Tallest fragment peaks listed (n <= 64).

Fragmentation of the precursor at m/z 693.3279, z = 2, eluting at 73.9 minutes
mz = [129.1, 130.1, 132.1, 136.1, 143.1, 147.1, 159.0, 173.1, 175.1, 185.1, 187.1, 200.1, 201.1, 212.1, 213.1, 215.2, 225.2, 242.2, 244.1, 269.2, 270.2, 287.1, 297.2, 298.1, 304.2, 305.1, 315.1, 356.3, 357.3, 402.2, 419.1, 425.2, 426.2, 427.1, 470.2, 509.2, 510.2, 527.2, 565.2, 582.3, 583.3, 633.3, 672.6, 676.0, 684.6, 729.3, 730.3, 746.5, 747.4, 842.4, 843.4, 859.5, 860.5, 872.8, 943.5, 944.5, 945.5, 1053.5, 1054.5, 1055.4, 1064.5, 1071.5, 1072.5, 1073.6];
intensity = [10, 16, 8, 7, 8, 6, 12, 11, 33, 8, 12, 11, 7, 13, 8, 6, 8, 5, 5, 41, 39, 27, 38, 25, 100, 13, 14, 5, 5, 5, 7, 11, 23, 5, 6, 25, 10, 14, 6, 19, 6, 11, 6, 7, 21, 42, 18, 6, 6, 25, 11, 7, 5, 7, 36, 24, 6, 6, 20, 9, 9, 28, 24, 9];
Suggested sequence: QWQTLFYDER
Assignment confidence: confident
Alternative assignments: n/a
Elemental formula: C64H88N16O19 | Calculated monoisotopic mass: 1384.6412 Da | Bonds covered: 8 of 9 | Observed mass: 1384.641 Da | Stretches of unproven order: Q1-W2
Interpreted peaks:
136.1	Imm-Y
159.0	Imm-W
175.1	y1
287.1	a2 or y2-17
297.2	b2-18
304.2	y2
315.1	b2
356.3	y5-18^2
402.2	y3-17
419.1	y3
425.2	b3-18
426.2	b3-17
427.1	b3-17 isotope
527.2	b4-17
565.2	y4-17
582.3	y4
583.3	y4 isotope
684.6	parent-18^2
729.3	y5
730.3	y5 isotope
842.4	y6
843.4	y6 isotope
943.5	y7
944.5	y7 isotope
1053.5	y8-18
1054.5	y8-17 or a8
1064.5	b8-18
1071.5	y8
1072.5	y8 isotope

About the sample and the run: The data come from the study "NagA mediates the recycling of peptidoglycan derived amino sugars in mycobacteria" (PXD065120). Biological source: Mycolicibacterium smegmatis. Whole-cell proteomics of Mycobacterium smegmatis wild type and a nagA deletion mutant grown in 7H9 medium to mid-exponential phase. The study asks how loss of the GlcNAc-6-P deacetylase NagA changes cell wall related protein abundance. Sample details: material: whole cells; medium: Middlebrook 7H9; time: mid-exponential phase (OD600 0.8); genotype: nagA deletion mutant. Proteins were subjected to digestion with trypsin. Run on Orbitrap Fusion. Low-resolution MS/MS; allow 0.5 m/z on fragment masses.